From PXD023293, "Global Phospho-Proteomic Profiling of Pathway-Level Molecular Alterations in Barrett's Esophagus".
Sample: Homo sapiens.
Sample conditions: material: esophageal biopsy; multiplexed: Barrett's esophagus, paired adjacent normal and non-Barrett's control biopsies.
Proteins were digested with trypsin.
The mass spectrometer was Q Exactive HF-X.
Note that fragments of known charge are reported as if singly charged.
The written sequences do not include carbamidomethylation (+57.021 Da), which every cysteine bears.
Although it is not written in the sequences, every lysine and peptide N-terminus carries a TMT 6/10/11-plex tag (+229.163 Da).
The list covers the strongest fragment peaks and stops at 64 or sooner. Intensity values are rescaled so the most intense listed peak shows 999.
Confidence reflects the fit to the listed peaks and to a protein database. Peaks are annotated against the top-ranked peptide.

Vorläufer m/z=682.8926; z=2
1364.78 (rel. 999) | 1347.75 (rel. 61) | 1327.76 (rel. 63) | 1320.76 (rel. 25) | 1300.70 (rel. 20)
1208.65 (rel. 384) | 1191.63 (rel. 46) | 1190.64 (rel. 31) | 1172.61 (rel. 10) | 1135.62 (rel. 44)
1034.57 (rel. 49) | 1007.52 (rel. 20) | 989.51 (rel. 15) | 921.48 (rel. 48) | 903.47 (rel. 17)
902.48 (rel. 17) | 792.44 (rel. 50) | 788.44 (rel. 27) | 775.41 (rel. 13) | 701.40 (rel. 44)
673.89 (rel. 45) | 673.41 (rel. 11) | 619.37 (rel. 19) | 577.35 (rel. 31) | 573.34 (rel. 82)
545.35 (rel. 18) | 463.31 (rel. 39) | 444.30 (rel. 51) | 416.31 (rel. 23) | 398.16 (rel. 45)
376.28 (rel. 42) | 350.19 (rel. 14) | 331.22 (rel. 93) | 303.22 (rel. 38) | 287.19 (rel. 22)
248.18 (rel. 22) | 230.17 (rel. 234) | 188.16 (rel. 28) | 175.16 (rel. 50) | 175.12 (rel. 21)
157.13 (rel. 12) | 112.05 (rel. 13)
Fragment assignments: parent at 1364.78, intact tag at 230.17, b1 at 331.22, b3 at 573.34, b2 at 444.30, y5 at 792.44, y7 at 1034.57, y6 at 921.48, parent-H2O(2+) at 673.89, b4 at 701.40, y1 at 376.28, y2 at 463.31, a1 at 303.22, y3 at 577.35, b5 at 788.44, a2 at 416.31, a3 at 545.35, y6-H2O at 903.47, b6 at 902.48, b7 at 989.51, y5-NH3 at 775.41, a4 at 673.41
Rank 1: TLEQSNSK - 0.99
Explained intensity: 68%
Cleavages seen: 7 of 7
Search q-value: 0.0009
Protein match: Keratin, type I cytoskeletal 20 (KRT20, P35900)
Protein positions: 90-97
Order not fixed by the main ion series: none